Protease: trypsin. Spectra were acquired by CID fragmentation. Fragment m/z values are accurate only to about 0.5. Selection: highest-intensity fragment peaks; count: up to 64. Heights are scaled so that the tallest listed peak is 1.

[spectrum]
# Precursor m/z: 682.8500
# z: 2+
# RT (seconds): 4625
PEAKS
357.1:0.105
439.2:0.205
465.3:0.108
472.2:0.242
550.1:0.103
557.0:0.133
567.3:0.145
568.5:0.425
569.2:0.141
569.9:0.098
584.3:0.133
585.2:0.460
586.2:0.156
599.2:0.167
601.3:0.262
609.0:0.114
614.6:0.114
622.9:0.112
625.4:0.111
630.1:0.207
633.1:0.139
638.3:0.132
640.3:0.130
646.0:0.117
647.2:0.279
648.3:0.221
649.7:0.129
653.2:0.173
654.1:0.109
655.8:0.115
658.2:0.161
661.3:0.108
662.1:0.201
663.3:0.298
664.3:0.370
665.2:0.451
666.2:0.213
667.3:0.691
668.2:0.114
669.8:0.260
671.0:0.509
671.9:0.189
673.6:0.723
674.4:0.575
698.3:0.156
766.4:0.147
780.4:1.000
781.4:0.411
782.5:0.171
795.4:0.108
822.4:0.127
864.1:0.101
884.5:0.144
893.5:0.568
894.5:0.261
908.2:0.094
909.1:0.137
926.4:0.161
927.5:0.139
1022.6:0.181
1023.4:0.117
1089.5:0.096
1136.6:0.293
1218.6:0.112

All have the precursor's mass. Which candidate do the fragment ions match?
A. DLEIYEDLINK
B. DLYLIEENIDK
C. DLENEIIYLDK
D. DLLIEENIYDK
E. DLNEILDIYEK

The answer is E. b and y ion matches: 5 for A, 4 for B, 7 for C, 7 for D and 14 for E.

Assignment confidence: confident
Peaks accounted for: y(3)+ +YEK 439.2, y(5)+ +DI 667.3, y(6)+ +L 780.4, y(7)+ +I 893.5, y(8)+ +E 1022.6, y(9)+ +N 1136.6, y(10)++ +L 625.4, b(4)+ 472.2, b(5)+ +I 585.2, b(6)+ +L 698.3, b(8)+ +DI 926.4, b(9)+ +Y 1089.5, b(10)+ +E 1218.6, b(5)-H2O+ 567.3, b(7)-H2O+ 795.4, precursor-H2O++ 673.6, b(5)+ iso1 586.2, y(5)+ iso1 668.2, y(6)+ iso1 781.4, y(7)+ iso1 894.5, y(8)+ iso1 1023.4